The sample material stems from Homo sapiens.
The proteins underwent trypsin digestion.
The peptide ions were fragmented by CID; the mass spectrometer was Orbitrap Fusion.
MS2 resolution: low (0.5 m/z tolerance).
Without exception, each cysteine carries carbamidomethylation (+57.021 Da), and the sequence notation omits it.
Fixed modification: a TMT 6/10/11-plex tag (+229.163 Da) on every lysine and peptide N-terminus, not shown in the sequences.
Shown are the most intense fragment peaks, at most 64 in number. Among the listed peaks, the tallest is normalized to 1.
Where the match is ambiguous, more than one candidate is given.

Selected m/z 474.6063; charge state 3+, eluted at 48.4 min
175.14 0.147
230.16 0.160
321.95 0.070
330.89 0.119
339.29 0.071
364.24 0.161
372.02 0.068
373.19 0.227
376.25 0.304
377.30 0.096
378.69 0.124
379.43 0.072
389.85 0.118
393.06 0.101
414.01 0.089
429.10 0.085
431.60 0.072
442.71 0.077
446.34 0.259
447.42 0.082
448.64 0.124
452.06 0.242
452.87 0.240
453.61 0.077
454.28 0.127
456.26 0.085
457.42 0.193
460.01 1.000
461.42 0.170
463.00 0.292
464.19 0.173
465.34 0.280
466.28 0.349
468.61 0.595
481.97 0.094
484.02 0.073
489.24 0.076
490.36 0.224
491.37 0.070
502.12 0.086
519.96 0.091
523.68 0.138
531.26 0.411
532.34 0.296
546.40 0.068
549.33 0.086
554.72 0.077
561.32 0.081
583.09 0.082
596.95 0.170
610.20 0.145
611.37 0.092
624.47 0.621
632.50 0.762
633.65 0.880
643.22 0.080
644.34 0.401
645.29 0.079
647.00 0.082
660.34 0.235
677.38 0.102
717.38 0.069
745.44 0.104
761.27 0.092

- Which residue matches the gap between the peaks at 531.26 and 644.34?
  The residue mass of leucine or isoleucine (L/I) is 113.08, which matches the gap of 113.08.

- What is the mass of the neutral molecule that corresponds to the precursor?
  The value is 1420.797 Da, the product of (m/z − 1.00728) and 3.

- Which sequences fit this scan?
  TEALTQAFRR
Chance of being right: 0.99
Other possibilities: none in contention

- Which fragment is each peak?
  175.14 [y1], 339.29 [y5++], 373.19 [b5++], 389.85 [y6++], 446.34 [y7++], 468.61 [p-H2O+++], 481.97 [y8++], 531.26 [b3], 549.33 [y4], 624.47 [b9++], 644.34 [b4], 645.29 [b4 isotope], 677.38 [y5], 745.44 [b5]

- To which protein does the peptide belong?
  RuvB-like 2 (RUVBL2, Q9Y230), residues 116 to 125.

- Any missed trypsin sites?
  Missed after R9; count 1.

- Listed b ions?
  b3, b4, b5 and b9.

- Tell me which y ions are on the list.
  y1, y4, y5, y6, y7 and y8.